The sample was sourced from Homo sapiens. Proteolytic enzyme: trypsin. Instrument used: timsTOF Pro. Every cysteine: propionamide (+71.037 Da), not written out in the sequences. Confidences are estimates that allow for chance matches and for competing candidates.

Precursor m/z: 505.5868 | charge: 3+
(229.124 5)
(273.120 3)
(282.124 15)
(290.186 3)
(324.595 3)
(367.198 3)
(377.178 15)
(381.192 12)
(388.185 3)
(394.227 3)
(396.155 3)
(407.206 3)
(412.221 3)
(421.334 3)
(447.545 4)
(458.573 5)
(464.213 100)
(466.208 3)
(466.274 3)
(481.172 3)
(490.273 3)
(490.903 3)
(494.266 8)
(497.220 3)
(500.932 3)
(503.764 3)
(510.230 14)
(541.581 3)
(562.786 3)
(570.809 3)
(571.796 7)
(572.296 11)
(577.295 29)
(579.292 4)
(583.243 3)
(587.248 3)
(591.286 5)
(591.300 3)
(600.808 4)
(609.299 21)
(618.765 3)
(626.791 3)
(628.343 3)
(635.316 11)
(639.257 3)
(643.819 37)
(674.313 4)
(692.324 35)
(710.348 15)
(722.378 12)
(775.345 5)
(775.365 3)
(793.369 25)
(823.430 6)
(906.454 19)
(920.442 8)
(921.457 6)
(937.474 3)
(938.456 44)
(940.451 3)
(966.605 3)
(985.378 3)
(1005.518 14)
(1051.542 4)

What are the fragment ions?
y3 +SN(deam)R 377.178
y4 +S 464.213
y5 +I 577.295
y6 +D 692.324
y7 +T 793.369
y8 +L 906.454
y9 +V 1005.518
y10^2+ +H 571.796
y12^2+ +SG 643.819
b5 510.230
b6 +V 609.299
b7 +L 722.378
b8 +T 823.430
b8^2+ 412.221
b9 +D 938.456
b10 +I 1051.542
y2-NH3 273.120
y6-H2O 674.313
y7-H2O 775.365
y7-H2O^2+ 388.185
y10-H2O^2+ 562.786
y11-H2O^2+ 591.300
b6-H2O 591.286
b9-H2O 920.442

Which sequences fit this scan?
DLSGHVLTDISSN(deam)R (confident)

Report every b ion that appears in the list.
b5, b6, b7, b8, b9 and b10.

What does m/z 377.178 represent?
Ion y3 is the peak at m/z 377.178: the last 3 residues (SNR), charge 1+.

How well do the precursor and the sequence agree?
We calculate m/z 505.5864, so the error is +0.9 ppm.

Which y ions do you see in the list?
y3, y4, y5, y6, y7, y8, y9, y10 and y12.